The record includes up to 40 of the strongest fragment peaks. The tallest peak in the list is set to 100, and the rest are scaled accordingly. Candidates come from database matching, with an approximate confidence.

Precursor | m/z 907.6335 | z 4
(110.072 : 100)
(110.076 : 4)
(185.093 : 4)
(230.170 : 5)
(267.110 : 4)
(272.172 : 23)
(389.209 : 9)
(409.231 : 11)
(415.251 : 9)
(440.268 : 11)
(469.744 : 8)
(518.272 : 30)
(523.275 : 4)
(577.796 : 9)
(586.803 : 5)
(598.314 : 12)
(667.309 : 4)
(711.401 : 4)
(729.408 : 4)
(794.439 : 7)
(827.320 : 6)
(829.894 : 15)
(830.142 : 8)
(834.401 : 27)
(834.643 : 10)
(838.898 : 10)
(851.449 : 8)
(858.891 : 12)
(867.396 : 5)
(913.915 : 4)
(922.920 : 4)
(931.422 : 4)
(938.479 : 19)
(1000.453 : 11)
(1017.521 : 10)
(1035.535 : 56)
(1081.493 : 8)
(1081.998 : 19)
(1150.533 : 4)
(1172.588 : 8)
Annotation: y2 at 272.17, y3 at 409.23, y4 at 523.28, y7 at 851.45, y8 at 938.48, y8²⁺ at 469.74, y9 at 1035.54, y9²⁺ at 518.27, y10 at 1172.59, y10²⁺ at 586.80, y16²⁺ at 931.42, b2 at 415.25, y9-H2O at 1017.52, y10-H2O²⁺ at 577.80, y16-NH3²⁺ at 922.92, b4-H3PO4 at 598.31, b5-H3PO4 at 711.40, int(PS) at 185.09, int(EH) at 267.11, H immonium at 110.07, whole tag at 230.17
Shortlist:
1) (+229.16)-ANS(+79.97)NLT(+79.97)LTDT(+79.97)EHENTETDHPSSLQNHPR	0.10
2) (+229.16)-ANS(+79.97)NLTLT(+79.97)DT(+79.97)EHENTETDHPSSLQNHPR	0.10
3) (+229.16)-ANS(+79.97)NLT(+79.97)LT(+79.97)DTEHENTETDHPSSLQNHPR	0.10
4) (+229.16)-ANS(+79.97)NLT(+79.97)LTDTEHENTET(+79.97)DHPSSLQNHPR	0.05
Neutral mass: 3626.505 Da

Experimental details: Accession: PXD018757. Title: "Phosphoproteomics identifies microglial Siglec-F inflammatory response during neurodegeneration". This sample is of Mus musculus origin. Conditions of this sample: method: TMT labelled, phosphopeptide enrichment, LC-MS/MS. The sample was digested using trypsin. Tandem mass spectra were obtained by HCD.